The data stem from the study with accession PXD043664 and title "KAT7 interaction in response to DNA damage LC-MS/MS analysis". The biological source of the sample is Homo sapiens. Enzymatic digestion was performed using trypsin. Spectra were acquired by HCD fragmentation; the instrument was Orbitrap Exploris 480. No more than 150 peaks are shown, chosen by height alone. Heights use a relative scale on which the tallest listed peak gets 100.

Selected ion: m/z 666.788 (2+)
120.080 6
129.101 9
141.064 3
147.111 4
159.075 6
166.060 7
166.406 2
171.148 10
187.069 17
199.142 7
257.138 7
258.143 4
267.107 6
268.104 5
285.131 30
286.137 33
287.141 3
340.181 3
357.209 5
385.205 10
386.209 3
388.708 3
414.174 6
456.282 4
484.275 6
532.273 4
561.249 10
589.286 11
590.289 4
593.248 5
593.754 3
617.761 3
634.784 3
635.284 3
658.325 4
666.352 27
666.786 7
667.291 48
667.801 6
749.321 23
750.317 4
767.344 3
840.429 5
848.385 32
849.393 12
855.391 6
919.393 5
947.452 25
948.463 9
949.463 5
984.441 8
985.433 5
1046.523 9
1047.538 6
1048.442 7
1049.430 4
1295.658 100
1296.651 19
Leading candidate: FHESYNFNM(ox)K
Confidence in the match: fairly high
Could also be: nothing close
Matched intensity: 18%
Protein match: Histone acetyltransferase KAT7 (KAT7, O95251)
Species: Homo sapiens
Marked peaks: F immonium 120.080, y1-H2O 129.101, y1 147.111, a2 257.138, b2 285.131, b3 414.174, y9-CH4SO++ 561.249, y9++ 593.248, y9++ iso1 593.754, precursor-CH4SO++ 634.784, precursor-CH4SO++ iso1 635.284, precursor++ 666.786, y7-CH4SO 855.391, y7 919.393, y8 1048.442